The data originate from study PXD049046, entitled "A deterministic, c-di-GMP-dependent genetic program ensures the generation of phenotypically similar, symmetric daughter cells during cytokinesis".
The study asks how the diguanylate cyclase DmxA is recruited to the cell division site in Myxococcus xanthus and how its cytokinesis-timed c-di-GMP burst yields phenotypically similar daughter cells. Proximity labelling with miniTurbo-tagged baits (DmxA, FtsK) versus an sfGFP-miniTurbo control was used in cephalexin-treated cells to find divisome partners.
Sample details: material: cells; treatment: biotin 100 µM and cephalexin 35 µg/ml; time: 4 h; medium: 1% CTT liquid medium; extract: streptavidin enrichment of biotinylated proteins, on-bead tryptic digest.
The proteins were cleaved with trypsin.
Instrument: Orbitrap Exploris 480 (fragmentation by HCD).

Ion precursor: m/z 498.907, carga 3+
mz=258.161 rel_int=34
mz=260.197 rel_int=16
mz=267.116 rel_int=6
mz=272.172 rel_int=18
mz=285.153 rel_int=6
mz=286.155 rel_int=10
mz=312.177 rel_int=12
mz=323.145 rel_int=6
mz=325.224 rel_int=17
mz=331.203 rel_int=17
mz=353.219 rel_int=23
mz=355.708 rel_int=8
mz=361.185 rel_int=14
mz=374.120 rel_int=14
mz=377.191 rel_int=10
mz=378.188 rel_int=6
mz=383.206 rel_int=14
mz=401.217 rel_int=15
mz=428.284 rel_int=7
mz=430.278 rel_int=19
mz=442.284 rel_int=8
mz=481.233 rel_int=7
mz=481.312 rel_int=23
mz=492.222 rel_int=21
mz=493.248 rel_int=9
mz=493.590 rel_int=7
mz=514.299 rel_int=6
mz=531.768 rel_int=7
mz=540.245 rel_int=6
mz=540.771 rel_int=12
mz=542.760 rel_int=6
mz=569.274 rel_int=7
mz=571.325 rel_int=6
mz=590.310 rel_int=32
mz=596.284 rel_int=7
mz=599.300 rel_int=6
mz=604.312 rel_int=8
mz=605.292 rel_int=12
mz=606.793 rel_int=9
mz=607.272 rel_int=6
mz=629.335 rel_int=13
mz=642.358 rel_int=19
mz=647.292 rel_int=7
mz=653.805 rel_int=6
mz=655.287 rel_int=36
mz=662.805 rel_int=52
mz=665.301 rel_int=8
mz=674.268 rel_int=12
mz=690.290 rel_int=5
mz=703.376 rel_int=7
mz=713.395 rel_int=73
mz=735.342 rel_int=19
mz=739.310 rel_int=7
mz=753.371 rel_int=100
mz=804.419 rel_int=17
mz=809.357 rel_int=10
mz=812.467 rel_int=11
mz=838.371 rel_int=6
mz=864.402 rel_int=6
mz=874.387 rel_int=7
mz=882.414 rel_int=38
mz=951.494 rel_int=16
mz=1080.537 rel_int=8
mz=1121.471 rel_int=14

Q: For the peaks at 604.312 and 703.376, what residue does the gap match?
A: Gap of 99.064 observed, consistent with residue mass 99.068 for valine (V).

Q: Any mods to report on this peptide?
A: No, nothing to report.

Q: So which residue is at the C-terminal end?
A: Lysine, symbol K.

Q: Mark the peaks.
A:
| m/z | ion |
|---|---|
| 604.312 | y5 |
| 703.376 | y6 +V |
| 804.419 | y7 +T |
| 951.494 | y8 +F |
| 1080.537 | y9 +E |
| 540.771 | y9++ |
| 605.292 | y10++ +E |
| 662.805 | y11++ +D |
| 531.768 | y9-H2O++ |
| 596.284 | y10-H2O++ |
| 653.805 | y11-H2O++ |

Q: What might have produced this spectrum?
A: GIDEEFTVREDGK
Posterior probability: 99%
Another precursor seems to contribute: LEYC[+57.0215]VGVR, charge 2, m/z 498.25; its peaks: y4 430.278, y5 590.310, b5 665.301, y6 753.371, y7 882.414